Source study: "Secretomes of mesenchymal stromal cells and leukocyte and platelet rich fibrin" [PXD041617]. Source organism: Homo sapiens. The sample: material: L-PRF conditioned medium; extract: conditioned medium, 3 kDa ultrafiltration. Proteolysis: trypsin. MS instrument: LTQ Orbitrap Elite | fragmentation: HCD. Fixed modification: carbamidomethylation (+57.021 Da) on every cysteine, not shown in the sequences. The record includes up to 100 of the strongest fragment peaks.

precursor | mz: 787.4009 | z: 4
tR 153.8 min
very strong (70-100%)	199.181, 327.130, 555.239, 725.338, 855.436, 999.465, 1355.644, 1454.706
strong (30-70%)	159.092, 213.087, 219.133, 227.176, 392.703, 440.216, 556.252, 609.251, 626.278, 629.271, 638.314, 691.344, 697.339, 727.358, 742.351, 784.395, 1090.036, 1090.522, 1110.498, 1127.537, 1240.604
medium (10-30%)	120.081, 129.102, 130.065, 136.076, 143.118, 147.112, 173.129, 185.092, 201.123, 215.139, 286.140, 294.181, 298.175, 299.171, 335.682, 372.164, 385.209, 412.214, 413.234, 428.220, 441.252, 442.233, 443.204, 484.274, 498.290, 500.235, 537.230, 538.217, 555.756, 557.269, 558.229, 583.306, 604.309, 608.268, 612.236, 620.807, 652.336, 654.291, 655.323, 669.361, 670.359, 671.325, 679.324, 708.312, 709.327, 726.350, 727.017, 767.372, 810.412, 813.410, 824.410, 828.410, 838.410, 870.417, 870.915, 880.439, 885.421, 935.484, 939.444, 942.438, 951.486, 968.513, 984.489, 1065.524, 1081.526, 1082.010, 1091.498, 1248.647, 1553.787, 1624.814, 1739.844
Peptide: LIADAWNAIPDNLDAVVDLQGGGHSYFFK, highly likely
Modifications: none
Elemental formula: C145H212N36O43
Calculated mass: 3145.5509 Da
Precursor mass error: +7.5 ppm
Intensity explained: 62%
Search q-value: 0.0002
From protein: 72 kDa type IV collagenase (MMP2, P08253)
Residues: 605-633
Organism: Homo sapiens
Order not shown by the fragments: A3-D4, P10-L13
Fragment matches:
y1 +K	147.112
y2 +F	294.181
y3 +F	441.252
y4 +Y	604.309
y5 +S	691.344
y6 +H	828.410
y7 +G	885.421
y8 +G	942.438
y9 +G	999.465
y9^2	500.235
y10 +Q	1127.537
y11 +L	1240.604
y11^2	620.807
y12 +D	1355.644
y13 +V	1454.706
y14 +V	1553.787
y15 +A	1624.814
y16 +D	1739.844
y16^2	870.417
y20^2	1090.036
y20^3	727.017
b2 +LI	227.176
b4 +AD	413.234
b5 +A	484.274
b6 +W	670.359
b7 +N	784.395
b8 +A	855.436
b9 +I	968.513
y1-18	129.102
y10-17	1110.498
y10-17^2	555.756
y20-17^2	1081.526
b6-18	652.336
b7-17	767.372
b8-17	838.410
b9-17	951.486
a2	199.181
internal PD-28	185.092
internal PD	213.087
internal DAV	286.140
internal NAI	299.171
internal PDN	327.130
internal AWN	372.164
internal DAVV	385.209
internal IPDN	440.216
internal AWNA	443.204
internal PDNLD	555.239
internal PDNLDA	626.278
Imm-F	120.081
Imm-Y	136.076
Imm-W	159.092
y20^3 isotope	727.358
y16^2 isotope	870.915